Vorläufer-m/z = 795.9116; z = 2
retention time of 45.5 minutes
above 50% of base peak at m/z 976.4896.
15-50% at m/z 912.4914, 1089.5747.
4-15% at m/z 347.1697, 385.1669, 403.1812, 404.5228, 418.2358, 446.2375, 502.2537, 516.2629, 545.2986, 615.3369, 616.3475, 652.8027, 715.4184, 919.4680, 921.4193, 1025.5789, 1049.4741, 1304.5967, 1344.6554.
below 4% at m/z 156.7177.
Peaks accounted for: y3 +GDR at 347.1697, y4 +V at 446.2375, y5 +V at 545.2986, y6 +A at 616.3475, y7 +V at 715.4184, y9 +GM[+15.9949] at 919.4680, y10 +G at 976.4896, y11 +I at 1089.5747, b5 at 502.2537, b6 +I at 615.3369, y10-CH4SO at 912.4914, y11-CH4SO at 1025.5789, internal DSSL at 403.1812
Candidate: VDSSLIGGM[+15.9949]VAVVGDR
Confidence: high
Lower-ranked matches: nothing close
Mods: oxidation on M9; Monoisotopic mass: 1589.8083 Da; Precursor mass error: +0.2 ppm; Share of listed intensity explained: 81%; Bond coverage: 8 of 15; Protein match: ATP synthase subunit delta (atpD2, A0A0D8FWA4); Protein positions: 253-268; Organism: Ferrimicrobium acidiphilum; Precursor neutral mass: 1589.809 Da

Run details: The material is from Ferrimicrobium acidiphilum DSM 19497. The sample: strain: DSM 19497; material: cells. The digest was prepared with trypsin. Instrument and fragmentation method: Orbitrap Fusion, HCD.